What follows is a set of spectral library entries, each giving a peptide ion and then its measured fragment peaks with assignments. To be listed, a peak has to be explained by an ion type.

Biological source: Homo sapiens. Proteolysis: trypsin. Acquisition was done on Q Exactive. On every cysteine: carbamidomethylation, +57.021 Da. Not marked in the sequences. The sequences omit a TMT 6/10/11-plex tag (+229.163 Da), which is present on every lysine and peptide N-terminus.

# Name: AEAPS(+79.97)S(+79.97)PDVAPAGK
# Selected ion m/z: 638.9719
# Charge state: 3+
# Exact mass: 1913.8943
'141.102': 24 internal AP-CO
'169.097': 18 internal AP
'185.092': 5 internal PD-CO
'213.087': 16 internal PD
'230.170': 35 cleaved tag
'298.139': 6 internal EAP
'301.197': 10 y4^2
'376.275': 21 y1
'402.254': 8 a2
'430.249': 47 b2
'433.297': 40 y2
'473.292': 15 a3
'483.275': 5 b3-H2O
'501.287': 100 b3
'504.333': 48 y3
'601.386': 71 y4
'672.424': 12 y5
Confidence: very high

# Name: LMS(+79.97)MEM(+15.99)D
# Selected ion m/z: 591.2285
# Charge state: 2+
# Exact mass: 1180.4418
'217.082': 68 y2-CH4SO
'230.170': 93 cleaved tag
'281.080': 23 y2
'315.259': 42 a1
'343.254': 100 b1
'474.294': 46 b2
'543.315': 76 b3-H3PO4
'674.355': 86 b4-H3PO4
'803.398': 65 b5-H3PO4
Confidence: very high